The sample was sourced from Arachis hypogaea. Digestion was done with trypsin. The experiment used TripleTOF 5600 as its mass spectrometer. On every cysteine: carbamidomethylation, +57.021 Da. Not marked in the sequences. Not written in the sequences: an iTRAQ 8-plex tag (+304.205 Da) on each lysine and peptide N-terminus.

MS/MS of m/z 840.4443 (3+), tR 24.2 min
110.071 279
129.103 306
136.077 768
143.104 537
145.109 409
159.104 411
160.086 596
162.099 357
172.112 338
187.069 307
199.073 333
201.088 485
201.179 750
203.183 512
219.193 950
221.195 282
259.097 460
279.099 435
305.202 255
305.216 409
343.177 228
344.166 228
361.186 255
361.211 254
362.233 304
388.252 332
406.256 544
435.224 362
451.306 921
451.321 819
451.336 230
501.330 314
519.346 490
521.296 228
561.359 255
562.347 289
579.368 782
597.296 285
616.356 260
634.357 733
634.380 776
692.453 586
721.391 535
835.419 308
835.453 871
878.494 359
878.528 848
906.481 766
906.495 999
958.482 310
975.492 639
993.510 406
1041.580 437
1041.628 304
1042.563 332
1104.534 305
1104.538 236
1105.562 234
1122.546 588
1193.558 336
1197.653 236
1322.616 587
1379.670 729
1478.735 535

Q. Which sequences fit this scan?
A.
- TIDSNASEAEGVYN[+0.9840]ALQK (good)

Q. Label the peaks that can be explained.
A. 136.077 [imm. Y]; 187.069 [internal-EG]; 201.088 [internal-EA]; 279.099 [internal-YN[+0.9840]]; 406.256 [b1]; 451.321 [y1]; 501.330 [b2-H2O]; 519.346 [b2]; 521.296 [y6++]; 562.347 [y2-NH3]; 579.368 [y2]; 616.356 [b3-H2O]; 634.380 [b3]; 692.453 [y3]; 721.391 [b4]; 835.453 [b5]; 878.528 [y5]; 906.481 [b6]; 975.492 [b7-H2O]; 993.510 [b7]; 1041.580 [y6]; 1104.538 [b8-H2O]; 1122.546 [b8]; 1322.616 [b10]; 1379.670 [b11]; 1478.735 [b12]

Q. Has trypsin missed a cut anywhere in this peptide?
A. No.

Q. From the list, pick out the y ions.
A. y1, y2, y3, y5 and y6.

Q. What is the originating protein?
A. Uncharacterized protein (Ahy_A04g017076, A0A445D9V9), residues 377 to 394.

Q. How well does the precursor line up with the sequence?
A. The theoretical m/z is 840.4410, which gives an error of +3.9 ppm.